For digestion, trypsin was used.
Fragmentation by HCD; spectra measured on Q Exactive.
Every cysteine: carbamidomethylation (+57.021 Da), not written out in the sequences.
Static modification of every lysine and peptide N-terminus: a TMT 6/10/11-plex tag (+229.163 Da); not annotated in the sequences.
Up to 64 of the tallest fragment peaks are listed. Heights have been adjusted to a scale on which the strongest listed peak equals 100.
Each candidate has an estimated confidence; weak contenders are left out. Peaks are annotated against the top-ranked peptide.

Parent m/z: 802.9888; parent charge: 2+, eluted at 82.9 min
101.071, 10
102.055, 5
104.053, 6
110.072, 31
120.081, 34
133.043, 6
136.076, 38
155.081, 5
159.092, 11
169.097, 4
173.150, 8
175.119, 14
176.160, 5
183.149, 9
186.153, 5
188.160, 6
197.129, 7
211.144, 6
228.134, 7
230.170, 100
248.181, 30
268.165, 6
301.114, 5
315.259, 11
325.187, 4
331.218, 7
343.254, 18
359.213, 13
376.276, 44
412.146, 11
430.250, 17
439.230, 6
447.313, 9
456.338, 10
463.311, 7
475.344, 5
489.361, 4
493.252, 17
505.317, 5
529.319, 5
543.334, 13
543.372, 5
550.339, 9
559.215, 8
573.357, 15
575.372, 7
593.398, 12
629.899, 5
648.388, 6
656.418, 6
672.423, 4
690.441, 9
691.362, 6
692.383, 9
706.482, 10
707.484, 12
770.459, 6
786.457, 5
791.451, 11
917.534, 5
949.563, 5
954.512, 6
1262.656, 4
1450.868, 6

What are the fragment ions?
376.276 = y1 +K, 447.313 = y2 +A, 575.372 = y3 +Q, 949.563 = y6 +NFL, 359.213 = b1 +E, 430.250 = b2 +A, 543.334 = b3 +I, 656.418 = b4 +L, 770.459 = b5 +N, 917.534 = b6 +F, 331.218 = a1, 101.071 = imm. Q, 102.055 = imm. E, 120.081 = imm. F, 230.170 = cleaved tag

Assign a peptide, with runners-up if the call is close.
EAILNFLQAK (very high)

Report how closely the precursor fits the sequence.
The m/z calculates to 802.9924, so the error is -4.5 ppm.

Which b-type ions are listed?
b1, b2, b3, b4, b5 and b6.

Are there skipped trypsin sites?
Zero.

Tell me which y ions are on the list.
y1, y2, y3 and y6.